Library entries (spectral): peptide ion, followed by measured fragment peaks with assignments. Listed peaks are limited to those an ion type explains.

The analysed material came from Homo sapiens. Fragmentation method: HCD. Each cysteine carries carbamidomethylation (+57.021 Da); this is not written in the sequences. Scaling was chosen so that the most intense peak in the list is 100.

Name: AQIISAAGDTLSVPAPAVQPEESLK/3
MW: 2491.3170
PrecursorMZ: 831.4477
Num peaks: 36
101.071 4 Q immonium
129.102 14 y1-H2O
141.102 16 internal PA-CO
147.113 12 y1
169.097 39 internal PA
183.076 16 b2-NH3
187.144 4 internal TL-CO
199.109 4 internal PE-CO
200.103 74 b2
215.140 4 internal TL
227.102 3 internal PE
228.134 4 internal VQ
242.150 4 internal QI
268.165 11 internal VPA
284.159 3 internal SVP
313.186 38 b3
337.187 5 internal PAPA
347.227 4 y3
396.221 13 internal PAVQ
426.271 15 b4
513.300 3 b5
549.295 70 y10^2
584.340 4 b6
584.815 4 y11^2
633.341 16 y12^2
633.843 18 y12^2 M+1
655.377 8 b7
702.367 59 y6
813.399 16 y7-NH3
910.452 5 b10-H2O
929.489 23 y8
1000.522 9 y9
1097.582 57 y10
1110.571 11 b12-H2O
1265.674 100 y12
1451.772 7 y14
Conf.: 99%

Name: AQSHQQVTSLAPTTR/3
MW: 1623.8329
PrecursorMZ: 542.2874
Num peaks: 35
171.077 2 internal TS-H2O
173.128 4 internal VT-CO
175.119 4 y1
183.076 3 b2-NH3
183.113 2 internal VT-H2O
189.087 2 internal TS
200.103 7 b2
201.124 3 internal VT
225.099 2 internal SH
237.637 25 y4^2
332.147 3 b6-NH3^2
340.660 3 b6^2
353.159 2 internal QSH
377.215 4 y3
390.195 2 b7^2
431.713 3 b8-H2O^2
440.719 9 b8^2
456.260 3 y4-H2O
457.241 9 y4-NH3
474.267 100 y4
481.213 3 internal QSHQ
484.235 3 b9^2
532.262 2 b10-NH3^2
534.246 3 b5-H2O
545.306 57 y5
552.252 3 b5
658.387 20 y6
680.311 23 b6
713.375 4 y13^2
745.420 34 y7
779.382 15 b7
846.466 29 y8
880.435 4 b8
949.458 12 b9-H2O
967.465 10 b9
Conf.: 99%

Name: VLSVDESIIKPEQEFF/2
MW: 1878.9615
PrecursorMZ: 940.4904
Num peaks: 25
102.055 11 E immonium
120.081 100 F immonium
166.086 41 y1
185.164 96 a2
201.123 35 internal LS
213.160 65 b2
217.082 9 internal ES
227.102 10 internal PE
282.181 93 b3-H2O
300.191 44 b3
302.134 14 internal SVD
313.154 51 y2
332.107 8 internal DES
355.160 15 internal PEQ
381.250 11 b4-H2O
431.179 10 internal SVDE
484.203 19 internal PEQE
631.273 32 internal PEQEF
712.348 34 b7-H2O
796.347 63 y6
825.427 19 b8-H2O
924.446 89 y7
1037.526 43 y8
1481.698 14 y12
1667.797 13 y14
Conf.: 99%

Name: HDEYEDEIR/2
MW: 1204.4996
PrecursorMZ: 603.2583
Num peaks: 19
110.072 100 H immonium
158.093 4 y1-NH3
175.119 21 y1
235.083 14 b2-H2O
253.094 96 b2
271.176 4 y2-NH3
288.203 86 y2
364.126 22 b3-H2O
382.135 13 b3
417.246 35 y3
532.278 13 y4
545.201 4 b4
661.318 7 y5
789.275 16 b6
824.376 31 y6
918.315 28 b7
935.405 6 y7-H2O
953.424 60 y7
1068.454 65 y8
Conf.: 99%

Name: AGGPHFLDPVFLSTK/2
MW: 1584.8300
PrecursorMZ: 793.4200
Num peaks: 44
110.072 17 H immonium
120.081 49 F immonium
129.102 30 y1-H2O
130.086 23 y1-NH3
147.113 35 y1
169.134 14 internal PV-CO
197.129 15 internal PV
207.124 9 internal PH-CO
230.149 13 y2-H2O
233.165 11 internal FL-CO
235.119 22 internal PH
248.160 32 y2
261.160 10 internal FL
292.140 6 internal GPH
335.192 68 y3
344.197 21 internal PVF
392.204 31 a5
402.188 16 b5-H2O
420.199 34 b5
446.719 8 b9^2
448.276 29 y4
457.284 10 internal PVFL
513.247 8 internal HFLD
539.273 53 a6
544.314 8 internal PVFLS
567.268 49 b6
569.786 13 b11^2
595.345 34 y5
610.297 15 internal PHFLD
652.354 20 y11^2
680.350 36 b7
773.455 9 y7-H2O
777.370 19 b8-H2O
791.467 78 y7
795.378 100 b8
892.437 10 b9
906.492 14 y8
963.509 9 a10
991.500 73 b10
1019.581 23 y9
1138.566 35 b11
1166.640 18 y10
1251.652 14 b12
1303.694 7 y11
Conf.: 99%